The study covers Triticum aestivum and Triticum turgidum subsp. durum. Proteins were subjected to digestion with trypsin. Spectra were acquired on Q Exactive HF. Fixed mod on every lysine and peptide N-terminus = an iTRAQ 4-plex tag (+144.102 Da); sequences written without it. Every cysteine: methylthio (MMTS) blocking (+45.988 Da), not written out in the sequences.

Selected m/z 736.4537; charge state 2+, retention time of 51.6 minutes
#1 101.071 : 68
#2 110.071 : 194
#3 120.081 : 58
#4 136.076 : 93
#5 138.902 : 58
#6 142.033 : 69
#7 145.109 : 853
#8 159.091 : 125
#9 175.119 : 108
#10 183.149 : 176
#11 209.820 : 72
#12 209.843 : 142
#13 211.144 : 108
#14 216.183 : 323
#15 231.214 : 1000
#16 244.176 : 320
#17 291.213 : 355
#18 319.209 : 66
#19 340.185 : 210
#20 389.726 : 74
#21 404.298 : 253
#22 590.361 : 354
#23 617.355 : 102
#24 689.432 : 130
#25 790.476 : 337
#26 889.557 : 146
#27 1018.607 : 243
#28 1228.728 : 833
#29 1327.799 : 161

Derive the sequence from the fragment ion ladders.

Charge 2+ and m/z 736.4537 put the neutral mass of the precursor at 1470.893 Da.

y series, C-terminal end first, starting from the mass of water plus a proton (19.018):
y1 291.213: +272.195 = K(+144.10)
y2 404.298: +113.085 = L/I
y ion 590.361: +186.063 = a mass that would fit W, or A + D, or E + G
y ion 689.432: +99.071 = V
y ion 790.476: +101.044 = T
y ion 889.557: +99.081 = V
y ion 1018.607: +129.050 = E
y ion 1228.728: +210.121 = a mass that would fit L/I + P
The last y ion falls 243.17 short of MH+, which corresponds to V with the terminal +144.10

Combined: V<210.121>EVTV<186.063>LK. These steps give only the mass of each gap. Each L may be isoleucine.

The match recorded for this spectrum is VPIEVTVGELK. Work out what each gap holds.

PI weighs 210.137, for the gap of 210.121.
GE weighs 186.064, for the gap of 186.063.
Its calculated mass is 1470.890 Da, and the precursor gives 1470.893.

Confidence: 0.99
Peak annotations: {"145.109": "tag ion", "183.149": "internal PI-CO", "211.144": "internal PI", "216.183": "a1", "244.176": "b1", "291.213": "y1", "340.185": "internal PIE", "404.298": "y2", "590.361": "y4", "689.432": "y5", "790.476": "y6", "889.557": "y7", "1018.607": "y8", "1228.728": "y10"}